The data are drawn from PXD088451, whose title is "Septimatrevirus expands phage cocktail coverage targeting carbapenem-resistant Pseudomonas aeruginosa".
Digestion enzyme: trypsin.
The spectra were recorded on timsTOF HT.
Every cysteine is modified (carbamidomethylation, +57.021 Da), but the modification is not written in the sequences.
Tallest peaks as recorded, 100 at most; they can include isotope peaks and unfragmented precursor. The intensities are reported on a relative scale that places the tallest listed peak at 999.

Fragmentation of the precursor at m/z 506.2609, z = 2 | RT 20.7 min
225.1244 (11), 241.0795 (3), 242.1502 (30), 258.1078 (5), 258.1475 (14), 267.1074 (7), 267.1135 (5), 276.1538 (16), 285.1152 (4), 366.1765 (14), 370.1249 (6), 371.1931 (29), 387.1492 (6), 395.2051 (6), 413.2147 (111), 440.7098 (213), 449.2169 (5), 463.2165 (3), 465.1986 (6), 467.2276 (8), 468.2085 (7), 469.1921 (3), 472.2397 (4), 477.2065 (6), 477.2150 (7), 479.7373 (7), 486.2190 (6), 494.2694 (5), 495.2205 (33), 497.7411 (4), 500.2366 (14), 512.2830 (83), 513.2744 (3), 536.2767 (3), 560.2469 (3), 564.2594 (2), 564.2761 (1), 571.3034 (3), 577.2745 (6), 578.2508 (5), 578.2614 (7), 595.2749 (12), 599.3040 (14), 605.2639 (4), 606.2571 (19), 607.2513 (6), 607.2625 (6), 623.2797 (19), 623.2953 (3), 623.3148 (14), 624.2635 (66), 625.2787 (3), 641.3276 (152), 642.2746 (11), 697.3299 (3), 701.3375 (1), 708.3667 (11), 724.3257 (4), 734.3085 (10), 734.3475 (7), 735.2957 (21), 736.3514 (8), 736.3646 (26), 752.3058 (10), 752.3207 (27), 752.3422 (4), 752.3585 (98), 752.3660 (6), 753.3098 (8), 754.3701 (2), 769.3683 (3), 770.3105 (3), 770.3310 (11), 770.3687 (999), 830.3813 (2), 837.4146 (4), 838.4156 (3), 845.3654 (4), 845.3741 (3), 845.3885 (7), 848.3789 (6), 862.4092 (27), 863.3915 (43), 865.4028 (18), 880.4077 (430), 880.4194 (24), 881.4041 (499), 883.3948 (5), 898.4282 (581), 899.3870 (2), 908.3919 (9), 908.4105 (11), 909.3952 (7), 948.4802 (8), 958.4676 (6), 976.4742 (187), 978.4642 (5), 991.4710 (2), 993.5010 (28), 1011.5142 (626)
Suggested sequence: IQEEVHEK (high, 99%)
Formula: C43H70N12O16 | Calculated mass: 1010.5033 Da | Intensity explained: 76% | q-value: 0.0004 | Protein match: Minor capsid protein (A0A6M4B9U3) | Protein positions: 151-158
Peak labels: 770.3687 y6, 1011.5142 parent, 898.4282 y7, 881.4041 y7-NH3, 440.7098 y7-H2O^2+, 641.3276 y5, 413.2147 y3, 752.3585 y6-H2O, 512.2830 y4, 495.2205 EEVH internal, 242.1502 b2, 371.1931 b3, 736.3646 b6, 880.4194 y7-H2O, 865.4028 b7, 276.1538 y2, 623.3148 y5-H2O, 258.1475 y2-H2O, 599.3040 b5, 366.1765 EVH internal, 500.2366 b4, 708.3667 a6, 225.1244 b2-NH3, 267.1074 HE internal, 486.2190 QEEV internal, 387.1492 QEE internal, 395.2051 y3-H2O, 848.3789 b7-NH3, 494.2694 y4-H2O, 258.1078 QE internal, 472.2397 a4, 837.4146 a7, 497.7411 parent-NH3^2+, 838.4156 a7 isotope